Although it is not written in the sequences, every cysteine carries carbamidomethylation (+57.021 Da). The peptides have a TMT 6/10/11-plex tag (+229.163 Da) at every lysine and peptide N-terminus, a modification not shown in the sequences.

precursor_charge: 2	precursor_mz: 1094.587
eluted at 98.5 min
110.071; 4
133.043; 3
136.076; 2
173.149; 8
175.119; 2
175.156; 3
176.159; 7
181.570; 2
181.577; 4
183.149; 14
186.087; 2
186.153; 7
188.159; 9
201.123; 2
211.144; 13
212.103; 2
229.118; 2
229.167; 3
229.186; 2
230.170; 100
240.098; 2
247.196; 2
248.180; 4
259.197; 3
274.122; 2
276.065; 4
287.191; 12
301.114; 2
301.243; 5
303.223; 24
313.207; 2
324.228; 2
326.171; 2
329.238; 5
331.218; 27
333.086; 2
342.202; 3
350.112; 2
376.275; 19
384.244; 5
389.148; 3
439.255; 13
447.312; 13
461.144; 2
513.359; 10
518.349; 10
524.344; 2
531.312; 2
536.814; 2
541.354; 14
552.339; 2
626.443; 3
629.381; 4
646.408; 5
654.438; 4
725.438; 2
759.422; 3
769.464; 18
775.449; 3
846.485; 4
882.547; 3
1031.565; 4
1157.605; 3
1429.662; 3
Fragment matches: 376.275 = y1, 447.312 = y2, 518.349 = y3, 646.408 = y4, 775.449 = y5, 846.485 = y6, 1031.565 = y8, 331.218 = b1, 541.354 = b3, 654.438 = b4, 769.464 = b5, 882.547 = b6, 1157.605 = b8, 629.381 = y4-NH3, 303.223 = a1, 513.359 = a3, 626.443 = a4, 301.114 = internal DGQ, 324.228 = internal PLI, 333.086 = internal CDG, 342.202 = internal LID, 389.148 = internal DLC, 439.255 = internal PLID, 461.144 = internal CDGQ, 552.339 = internal PLIDL, 133.043 = imm C(cam), 230.170 = intact tag
Assignment: TPLIDLCDGQAEQAAK [99%]
PTMs: only the fixed ones; Chemical formula: C88[13C]8H160N22[15N]2O31S; Theoretical neutral mass: 2187.1611 Da; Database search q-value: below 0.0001; Protein: Constitutive coactivator of PPAR-gamma-like protein 1 (FAM120A, Q6A0A9); Position in protein: 817-832; Neutral mass: 2187.159 Da

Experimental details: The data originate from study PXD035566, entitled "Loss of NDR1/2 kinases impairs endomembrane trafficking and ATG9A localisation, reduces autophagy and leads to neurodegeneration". Sampled organism(s): Mus musculus. Recorded for this sample: strain: C57BL/6J background; material: hippocampus; time: postnatal day 20; extract: total proteome (phospho-enrichment flow-through), high-pH reversed-phase fraction; tmt mix: 5 control and 5 Ndr1/2 double knockout hippocampi; fraction: high-pH fraction 4. The digest was prepared with trypsin. Spectra were acquired by HCD fragmentation; the instrument was Orbitrap Eclipse.